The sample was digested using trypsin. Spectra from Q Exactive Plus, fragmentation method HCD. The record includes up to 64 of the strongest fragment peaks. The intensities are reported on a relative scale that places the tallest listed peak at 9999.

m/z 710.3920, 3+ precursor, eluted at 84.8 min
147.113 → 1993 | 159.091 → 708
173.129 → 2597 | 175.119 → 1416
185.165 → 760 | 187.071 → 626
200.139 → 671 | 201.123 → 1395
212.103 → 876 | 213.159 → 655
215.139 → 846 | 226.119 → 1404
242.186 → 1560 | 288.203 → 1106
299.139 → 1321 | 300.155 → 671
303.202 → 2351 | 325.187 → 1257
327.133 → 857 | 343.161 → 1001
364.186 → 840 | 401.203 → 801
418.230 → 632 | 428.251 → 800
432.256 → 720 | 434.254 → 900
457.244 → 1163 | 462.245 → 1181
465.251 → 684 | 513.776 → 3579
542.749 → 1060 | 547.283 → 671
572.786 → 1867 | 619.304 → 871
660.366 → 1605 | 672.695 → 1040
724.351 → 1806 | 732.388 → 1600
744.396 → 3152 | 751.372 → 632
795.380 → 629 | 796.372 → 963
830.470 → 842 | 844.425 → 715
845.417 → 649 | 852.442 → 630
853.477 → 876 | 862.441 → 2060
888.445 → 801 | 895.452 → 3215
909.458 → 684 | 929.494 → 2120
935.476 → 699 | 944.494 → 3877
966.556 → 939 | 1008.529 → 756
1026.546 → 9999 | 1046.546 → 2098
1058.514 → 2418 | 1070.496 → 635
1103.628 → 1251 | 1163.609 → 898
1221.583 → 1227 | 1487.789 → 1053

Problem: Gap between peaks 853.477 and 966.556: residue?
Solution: They sit 113.079 apart, and that matches leucine or isoleucine (L/I) (residue mass 113.084).

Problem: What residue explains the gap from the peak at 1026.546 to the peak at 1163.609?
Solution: Spacing 137.063 -> histidine (H), residue mass 137.059.

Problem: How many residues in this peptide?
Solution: 20 residues.

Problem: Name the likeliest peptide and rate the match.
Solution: {"LKGELTPNLHPPETIADGVK": "99%"}

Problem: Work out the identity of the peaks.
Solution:
| m/z | ion |
|---|---|
| 147.113 | y1 |
| 187.071 | internal-GE |
| 212.103 | internal-PN |
| 215.139 | internal-LT |
| 242.186 | b2 |
| 300.155 | internal-GEL |
| 303.202 | y3 |
| 325.187 | internal-PNL |
| 343.161 | internal-ADGV |
| 401.203 | y4-NH3 |
| 418.230 | y4 |
| 428.251 | b4 |
| 462.245 | internal-PNLH |
| 465.251 | y9²⁺ |
| 513.776 | y10²⁺ |
| 672.695 | y19³⁺ |
| 744.396 | y14²⁺ |
| 853.477 | b8 |
| 929.494 | y9 |
| 944.494 | y18²⁺ |
| 966.556 | b9 |
| 1026.546 | y10 |
| 1103.628 | b10 |
| 1163.609 | y11 |
| 1487.789 | y14 |